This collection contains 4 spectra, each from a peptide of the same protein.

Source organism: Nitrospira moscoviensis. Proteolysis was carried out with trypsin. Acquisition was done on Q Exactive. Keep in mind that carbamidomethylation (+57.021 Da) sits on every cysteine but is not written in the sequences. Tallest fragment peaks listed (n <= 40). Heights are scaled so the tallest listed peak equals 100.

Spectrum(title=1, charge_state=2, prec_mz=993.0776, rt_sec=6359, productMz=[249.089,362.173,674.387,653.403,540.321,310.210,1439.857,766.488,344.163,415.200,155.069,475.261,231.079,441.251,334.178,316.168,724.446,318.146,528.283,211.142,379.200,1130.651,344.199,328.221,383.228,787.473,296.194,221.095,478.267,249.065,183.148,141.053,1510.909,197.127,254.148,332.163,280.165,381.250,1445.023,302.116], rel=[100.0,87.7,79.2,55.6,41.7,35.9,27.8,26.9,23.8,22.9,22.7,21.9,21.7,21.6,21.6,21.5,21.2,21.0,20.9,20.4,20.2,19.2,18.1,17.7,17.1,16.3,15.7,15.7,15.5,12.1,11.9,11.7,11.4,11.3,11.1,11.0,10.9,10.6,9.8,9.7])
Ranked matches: {"M[Oxidation]TILAPIVMVLLPVVMTK": "high, 99%"}
Interpreted peaks:
m/z 183.148: internal PI-CO
m/z 197.127: internal PV
m/z 211.142: internal PI
m/z 221.095: a2
m/z 231.079: b2-H2O
m/z 249.089: b2
m/z 296.194: internal PVV
m/z 310.210: internal PIV
m/z 328.221: internal TIL
m/z 332.163: internal VMT
m/z 334.178: a3
m/z 344.163: b3-H2O
m/z 344.199: internal IVM
m/z 362.173: b3
m/z 379.200: y3
m/z 381.250: internal APIV
m/z 441.251: internal PIVM
m/z 475.261: b4
m/z 478.267: y4
m/z 528.283: b5-H2O
m/z 540.321: internal PIVMV
m/z 653.403: internal PIVMVL
m/z 674.387: y6
m/z 787.473: y7
m/z 1130.651: y10
m/z 1439.857: y13
m/z 1510.909: y14

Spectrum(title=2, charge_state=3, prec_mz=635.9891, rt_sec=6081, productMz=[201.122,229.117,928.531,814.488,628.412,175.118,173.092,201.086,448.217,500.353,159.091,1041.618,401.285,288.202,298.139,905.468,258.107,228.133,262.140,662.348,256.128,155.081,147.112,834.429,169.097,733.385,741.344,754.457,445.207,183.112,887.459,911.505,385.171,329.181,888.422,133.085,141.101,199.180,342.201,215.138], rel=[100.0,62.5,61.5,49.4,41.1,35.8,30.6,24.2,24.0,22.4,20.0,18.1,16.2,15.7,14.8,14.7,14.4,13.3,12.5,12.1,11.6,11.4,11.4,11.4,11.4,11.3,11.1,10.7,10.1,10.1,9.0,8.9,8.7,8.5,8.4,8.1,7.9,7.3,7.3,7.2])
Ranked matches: {"AEGVSPAEFLATATLWDK": "high, 99%"}
Interpreted peaks:
m/z 147.112: y1
m/z 159.091: imm W
m/z 173.092: a2
m/z 201.086: b2
m/z 256.128: internal SPA
m/z 258.107: b3
m/z 262.140: y2
m/z 298.139: internal PAE
m/z 385.171: internal SPAE
m/z 445.207: internal PAEF
m/z 448.217: y3
m/z 662.348: y5
m/z 733.385: y6
m/z 741.344: b8
m/z 834.429: y7
m/z 887.459: y8-H2O
m/z 905.468: y8

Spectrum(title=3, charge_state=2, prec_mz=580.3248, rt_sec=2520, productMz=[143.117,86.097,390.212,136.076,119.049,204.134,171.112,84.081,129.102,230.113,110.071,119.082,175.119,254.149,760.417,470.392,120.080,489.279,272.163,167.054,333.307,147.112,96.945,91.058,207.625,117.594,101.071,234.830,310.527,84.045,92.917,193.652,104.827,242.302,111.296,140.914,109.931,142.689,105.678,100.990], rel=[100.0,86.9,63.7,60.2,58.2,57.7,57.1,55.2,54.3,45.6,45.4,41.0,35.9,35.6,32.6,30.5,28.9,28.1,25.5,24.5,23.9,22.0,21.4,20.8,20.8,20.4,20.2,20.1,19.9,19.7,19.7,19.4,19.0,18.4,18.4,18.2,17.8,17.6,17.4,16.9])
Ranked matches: {"AVTQGTIVWGK": "high, 99%"}
Interpreted peaks:
m/z 84.045: imm Q-NH3
m/z 84.081: imm K-NH3
m/z 86.097: imm L/I
m/z 101.071: imm Q
m/z 129.102: y1-H2O
m/z 143.117: a2
m/z 147.112: y1
m/z 171.112: b2
m/z 204.134: y2
m/z 254.149: b3-H2O
m/z 272.163: b3
m/z 390.212: y3
m/z 489.279: y4

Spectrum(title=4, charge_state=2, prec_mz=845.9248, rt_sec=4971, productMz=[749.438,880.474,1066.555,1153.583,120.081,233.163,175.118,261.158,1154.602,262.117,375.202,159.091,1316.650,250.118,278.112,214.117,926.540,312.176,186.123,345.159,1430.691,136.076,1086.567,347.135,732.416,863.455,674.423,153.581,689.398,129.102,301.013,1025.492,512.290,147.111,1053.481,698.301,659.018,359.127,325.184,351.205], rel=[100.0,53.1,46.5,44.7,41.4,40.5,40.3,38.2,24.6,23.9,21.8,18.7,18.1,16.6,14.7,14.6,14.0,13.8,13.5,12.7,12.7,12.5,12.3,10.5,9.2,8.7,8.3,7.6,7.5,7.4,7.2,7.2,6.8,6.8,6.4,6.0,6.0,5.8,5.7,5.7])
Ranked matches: {"IFNYSWMPLNLHR": "high, 99%"}
Interpreted peaks:
m/z 120.081: imm F
m/z 136.076: imm Y
m/z 159.091: imm W
m/z 175.118: y1
m/z 233.163: a2
m/z 250.118: internal NY-CO
m/z 261.158: b2
m/z 262.117: internal FN
m/z 278.112: internal NY
m/z 312.176: y2
m/z 325.184: internal PLN
m/z 375.202: b3
m/z 732.416: y6-NH3
m/z 749.438: y6
m/z 863.455: y7-NH3
m/z 880.474: y7
m/z 1066.555: y8
m/z 1153.583: y9
m/z 1316.650: y10
m/z 1430.691: y11

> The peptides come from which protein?
Uncharacterized protein (NITMOv2_0732, A0A0K2G884).

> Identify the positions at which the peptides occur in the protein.
AEGVSPAEFLATATLWDK (191-208), IFNYSWMPLNLHR (209-221), MTILAPIVMVLLPVVMTK (335-352), AVTQGTIVWGK (459-469).

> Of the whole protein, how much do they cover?
60 of 567 residues, which is 11%.